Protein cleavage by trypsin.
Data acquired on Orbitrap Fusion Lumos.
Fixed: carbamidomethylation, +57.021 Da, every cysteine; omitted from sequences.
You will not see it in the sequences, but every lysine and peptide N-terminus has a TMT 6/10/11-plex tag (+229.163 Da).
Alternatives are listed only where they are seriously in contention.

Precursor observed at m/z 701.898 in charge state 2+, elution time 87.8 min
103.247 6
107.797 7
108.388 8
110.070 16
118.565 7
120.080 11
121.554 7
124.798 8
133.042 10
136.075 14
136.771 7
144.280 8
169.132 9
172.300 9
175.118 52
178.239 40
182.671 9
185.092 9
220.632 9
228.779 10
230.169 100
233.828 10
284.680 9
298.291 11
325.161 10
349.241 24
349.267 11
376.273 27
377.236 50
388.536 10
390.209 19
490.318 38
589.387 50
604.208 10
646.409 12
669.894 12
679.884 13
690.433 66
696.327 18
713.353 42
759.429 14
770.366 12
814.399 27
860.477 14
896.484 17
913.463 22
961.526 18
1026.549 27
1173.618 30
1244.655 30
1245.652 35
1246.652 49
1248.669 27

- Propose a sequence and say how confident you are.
  FLVTPPEGSAR (0.99)

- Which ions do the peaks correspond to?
  230.17,tag ion
690.43,b4
175.12,y1
377.24,b1
589.39,b3
713.35,y7
490.32,b2
814.40,y8
1026.55,y10
349.24,a1
913.46,y9
390.21,y4
696.33,y7-NH3
120.08,immonium F

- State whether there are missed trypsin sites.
  No site was missed.

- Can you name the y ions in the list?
  y1, y4, y7, y8, y9 and y10.

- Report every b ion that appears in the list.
  b1, b2, b3 and b4.

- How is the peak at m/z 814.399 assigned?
  m/z 814.399, ion y8, the last 8 residues (TPPEGSAR), charge 1+.